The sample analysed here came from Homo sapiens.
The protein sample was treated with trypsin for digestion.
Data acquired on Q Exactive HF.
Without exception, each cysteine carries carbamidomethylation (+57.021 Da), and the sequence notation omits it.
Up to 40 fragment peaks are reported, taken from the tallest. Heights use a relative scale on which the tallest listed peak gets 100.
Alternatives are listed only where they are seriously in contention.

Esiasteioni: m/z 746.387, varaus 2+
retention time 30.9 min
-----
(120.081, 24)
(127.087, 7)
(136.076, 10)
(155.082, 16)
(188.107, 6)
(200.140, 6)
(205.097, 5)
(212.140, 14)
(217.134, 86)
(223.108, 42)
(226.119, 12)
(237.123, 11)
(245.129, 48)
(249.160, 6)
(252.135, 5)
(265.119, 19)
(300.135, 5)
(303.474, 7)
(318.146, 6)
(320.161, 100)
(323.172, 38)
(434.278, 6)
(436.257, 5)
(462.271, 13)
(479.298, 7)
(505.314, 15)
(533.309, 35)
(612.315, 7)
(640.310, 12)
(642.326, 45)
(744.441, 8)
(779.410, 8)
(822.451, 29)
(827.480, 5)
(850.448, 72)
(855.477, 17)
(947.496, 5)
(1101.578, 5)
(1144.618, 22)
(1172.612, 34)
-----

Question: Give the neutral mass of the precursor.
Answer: (m/z − 1.00728) × 2 = 1490.759 Da.

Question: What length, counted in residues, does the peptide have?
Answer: The peptide has 15 residues.

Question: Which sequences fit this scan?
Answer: GPYPPGPLAPPQPFG
Confidence: firm

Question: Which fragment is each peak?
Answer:
320.161 → y3
217.134 → internal-PF-CO
850.448 → b9
245.129 → internal-PF
642.326 → y6
223.108 → y2
323.172 → internal-PPQ
533.309 → internal-PPGPLA
1172.612 → b12
822.451 → a9
120.081 → immonium F
1144.618 → a12
155.082 → b2
462.271 → internal-PPGPL
226.119 → internal-PQ
136.076 → immonium Y
779.410 → b8
127.087 → a2
318.146 → b3
436.257 → internal-PGPLA
205.097 → y2-H2O
252.135 → internal-PPG
947.496 → b10
300.135 → b3-H2O